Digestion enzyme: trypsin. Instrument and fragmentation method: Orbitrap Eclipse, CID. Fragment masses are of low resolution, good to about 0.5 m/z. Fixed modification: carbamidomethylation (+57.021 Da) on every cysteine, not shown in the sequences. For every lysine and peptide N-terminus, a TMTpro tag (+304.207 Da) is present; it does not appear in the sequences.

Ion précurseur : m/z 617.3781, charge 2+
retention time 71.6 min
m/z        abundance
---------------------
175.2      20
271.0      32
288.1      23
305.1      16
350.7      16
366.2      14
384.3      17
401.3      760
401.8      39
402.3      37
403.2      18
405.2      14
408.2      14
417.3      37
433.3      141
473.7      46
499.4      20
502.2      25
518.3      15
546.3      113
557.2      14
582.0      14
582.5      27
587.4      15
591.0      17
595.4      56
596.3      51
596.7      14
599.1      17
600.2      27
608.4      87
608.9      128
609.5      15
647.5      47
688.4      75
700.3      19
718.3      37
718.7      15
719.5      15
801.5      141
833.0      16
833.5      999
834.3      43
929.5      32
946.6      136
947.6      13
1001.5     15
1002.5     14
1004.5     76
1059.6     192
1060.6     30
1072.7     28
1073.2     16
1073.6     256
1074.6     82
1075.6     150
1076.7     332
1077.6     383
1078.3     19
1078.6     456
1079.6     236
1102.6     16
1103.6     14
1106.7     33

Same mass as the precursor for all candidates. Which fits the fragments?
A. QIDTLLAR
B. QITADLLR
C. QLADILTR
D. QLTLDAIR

B
Counting the matched b and y ions gives 7 for A, 13 for B, 8 for C and 11 for D.

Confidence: almost certain, 99%
Fragment ions: y1 (175.2); y2 (288.1); y3 (401.3); b1 (433.3); b2 (546.3); prec-H2O++ (608.4); b3 (647.5); y6 (688.4); b4 (718.3); y7 (801.5); b5 (833.5); b5 isotope (834.3); b6-NH3 (929.5); b6 (946.6); b6 isotope (947.6); b7 (1059.6); b7 isotope (1060.6)